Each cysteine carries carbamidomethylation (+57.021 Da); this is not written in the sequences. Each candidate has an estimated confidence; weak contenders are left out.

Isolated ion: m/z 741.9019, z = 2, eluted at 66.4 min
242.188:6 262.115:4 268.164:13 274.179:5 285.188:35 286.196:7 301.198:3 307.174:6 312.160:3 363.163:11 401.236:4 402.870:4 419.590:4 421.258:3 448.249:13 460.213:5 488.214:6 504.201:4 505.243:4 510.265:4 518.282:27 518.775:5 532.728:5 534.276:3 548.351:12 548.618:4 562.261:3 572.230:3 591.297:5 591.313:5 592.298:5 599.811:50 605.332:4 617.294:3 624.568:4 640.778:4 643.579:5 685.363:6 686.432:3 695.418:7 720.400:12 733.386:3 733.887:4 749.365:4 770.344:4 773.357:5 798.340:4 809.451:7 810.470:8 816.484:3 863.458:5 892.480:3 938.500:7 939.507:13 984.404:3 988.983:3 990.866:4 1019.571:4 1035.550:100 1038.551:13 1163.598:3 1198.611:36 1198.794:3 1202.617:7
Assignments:
- y4, 548.351
- y5, 695.418
- y6, 809.451
- y7, 938.500
- y8, 1035.550
- y8++, 518.282
- y9, 1198.611
- y9++, 599.811
- y10++, 685.363
- b2, 285.188
- b3, 448.249
- y9-NH3++, 591.297
- b2-NH3, 268.164
- precursor-NH3++, 733.386
- internal-NF, 262.115
- internal-YPEN, 504.201
- precursor-NH3++ 13C, 733.887
Sequence: IK(+43.01)YPENFFLLR
Estimated confidence: 90%
PTMs: carbamylation on K2 | Monoisotopic mass: 1481.8031 Da | Explained intensity: 59% | Bond coverage: 7 of 10 | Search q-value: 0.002

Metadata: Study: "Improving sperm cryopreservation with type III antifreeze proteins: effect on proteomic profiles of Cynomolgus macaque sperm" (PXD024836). Experimental condition: organism: Macaca fascicularis; material: sperm. The digestion used trypsin. The mass spectrometer was timsTOF Pro.